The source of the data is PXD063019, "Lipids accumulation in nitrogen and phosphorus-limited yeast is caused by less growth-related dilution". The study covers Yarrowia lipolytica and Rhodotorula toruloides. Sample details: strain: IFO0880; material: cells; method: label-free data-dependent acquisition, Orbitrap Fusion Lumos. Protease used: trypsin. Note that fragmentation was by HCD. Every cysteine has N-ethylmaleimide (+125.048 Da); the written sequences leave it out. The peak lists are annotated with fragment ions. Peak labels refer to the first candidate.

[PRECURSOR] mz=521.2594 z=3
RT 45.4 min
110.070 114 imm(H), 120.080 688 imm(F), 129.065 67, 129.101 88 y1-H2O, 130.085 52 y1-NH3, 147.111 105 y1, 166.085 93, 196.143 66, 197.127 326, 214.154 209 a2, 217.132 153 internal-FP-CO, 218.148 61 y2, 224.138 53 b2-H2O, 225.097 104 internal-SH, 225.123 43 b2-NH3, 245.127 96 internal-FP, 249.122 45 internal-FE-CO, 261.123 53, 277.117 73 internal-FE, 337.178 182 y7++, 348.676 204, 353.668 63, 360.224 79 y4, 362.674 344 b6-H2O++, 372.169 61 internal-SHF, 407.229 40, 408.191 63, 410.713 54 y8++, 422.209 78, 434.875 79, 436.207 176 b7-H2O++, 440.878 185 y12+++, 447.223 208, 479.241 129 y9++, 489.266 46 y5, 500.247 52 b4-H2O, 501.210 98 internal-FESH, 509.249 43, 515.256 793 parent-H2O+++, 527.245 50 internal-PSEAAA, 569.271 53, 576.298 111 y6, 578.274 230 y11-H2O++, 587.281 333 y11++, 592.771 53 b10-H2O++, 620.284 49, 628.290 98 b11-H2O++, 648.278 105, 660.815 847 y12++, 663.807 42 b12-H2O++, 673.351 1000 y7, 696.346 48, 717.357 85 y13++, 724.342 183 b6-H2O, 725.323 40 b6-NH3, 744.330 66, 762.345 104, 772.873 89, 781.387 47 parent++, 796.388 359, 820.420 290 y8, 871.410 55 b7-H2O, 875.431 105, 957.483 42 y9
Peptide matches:
* QIFESHFPSEAAAK (prob. 99%)
Error: -0.6 ppm